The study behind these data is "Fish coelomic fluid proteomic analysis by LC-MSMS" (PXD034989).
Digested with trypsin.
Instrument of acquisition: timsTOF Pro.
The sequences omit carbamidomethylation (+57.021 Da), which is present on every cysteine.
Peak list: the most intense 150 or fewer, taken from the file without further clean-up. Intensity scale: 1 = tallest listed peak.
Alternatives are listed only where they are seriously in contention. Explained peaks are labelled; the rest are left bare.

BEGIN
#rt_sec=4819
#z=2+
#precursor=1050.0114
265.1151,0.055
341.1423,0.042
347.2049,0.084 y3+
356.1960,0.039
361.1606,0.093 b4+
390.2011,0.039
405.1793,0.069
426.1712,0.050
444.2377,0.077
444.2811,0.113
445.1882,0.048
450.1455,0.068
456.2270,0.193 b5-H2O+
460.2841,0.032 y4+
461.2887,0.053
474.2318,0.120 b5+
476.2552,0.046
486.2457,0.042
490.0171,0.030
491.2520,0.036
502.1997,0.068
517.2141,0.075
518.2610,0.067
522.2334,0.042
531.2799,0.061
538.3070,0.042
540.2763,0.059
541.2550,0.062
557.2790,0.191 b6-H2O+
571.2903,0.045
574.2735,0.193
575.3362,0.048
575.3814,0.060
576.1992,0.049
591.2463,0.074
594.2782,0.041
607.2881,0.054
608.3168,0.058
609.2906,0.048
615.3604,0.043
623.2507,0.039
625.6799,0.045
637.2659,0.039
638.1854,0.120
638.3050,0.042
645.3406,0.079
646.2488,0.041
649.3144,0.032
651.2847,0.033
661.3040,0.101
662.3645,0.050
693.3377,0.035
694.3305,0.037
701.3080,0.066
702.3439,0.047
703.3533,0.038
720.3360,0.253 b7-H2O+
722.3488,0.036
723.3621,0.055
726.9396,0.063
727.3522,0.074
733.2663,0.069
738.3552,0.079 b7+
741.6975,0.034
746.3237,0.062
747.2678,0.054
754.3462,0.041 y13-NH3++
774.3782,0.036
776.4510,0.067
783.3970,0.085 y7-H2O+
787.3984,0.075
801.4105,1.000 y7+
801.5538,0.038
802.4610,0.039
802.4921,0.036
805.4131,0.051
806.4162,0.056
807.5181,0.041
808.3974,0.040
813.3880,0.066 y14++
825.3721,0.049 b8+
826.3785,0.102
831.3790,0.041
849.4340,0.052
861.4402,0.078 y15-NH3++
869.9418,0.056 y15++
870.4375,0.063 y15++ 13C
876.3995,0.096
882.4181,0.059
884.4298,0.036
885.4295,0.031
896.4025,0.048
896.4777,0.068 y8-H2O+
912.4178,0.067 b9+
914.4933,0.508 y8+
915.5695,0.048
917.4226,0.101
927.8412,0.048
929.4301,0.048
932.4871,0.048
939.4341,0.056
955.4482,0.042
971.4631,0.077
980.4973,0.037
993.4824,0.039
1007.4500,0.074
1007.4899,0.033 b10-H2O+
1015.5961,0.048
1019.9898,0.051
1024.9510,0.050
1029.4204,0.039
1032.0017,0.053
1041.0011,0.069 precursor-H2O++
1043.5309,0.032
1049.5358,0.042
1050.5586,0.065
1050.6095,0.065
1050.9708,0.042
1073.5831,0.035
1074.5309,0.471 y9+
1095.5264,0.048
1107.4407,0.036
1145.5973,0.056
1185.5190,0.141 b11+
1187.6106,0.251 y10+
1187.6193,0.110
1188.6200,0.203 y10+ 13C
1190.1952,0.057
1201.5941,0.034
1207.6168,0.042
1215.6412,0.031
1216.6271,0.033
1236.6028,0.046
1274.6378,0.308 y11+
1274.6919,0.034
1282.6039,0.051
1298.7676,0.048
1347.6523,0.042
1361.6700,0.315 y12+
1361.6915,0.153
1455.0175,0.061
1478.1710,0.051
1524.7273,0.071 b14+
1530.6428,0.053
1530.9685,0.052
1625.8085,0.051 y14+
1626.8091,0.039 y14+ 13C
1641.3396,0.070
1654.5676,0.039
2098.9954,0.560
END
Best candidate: AMASLTYSSLCLPEDITAR - 0.99
Modifications: only the fixed ones | Calculated mass: 2098.0075 Da | Precursor mass error: +0.4 ppm | Bonds covered: 11 of 18 | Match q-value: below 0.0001 | Observed mass: 2098.008 Da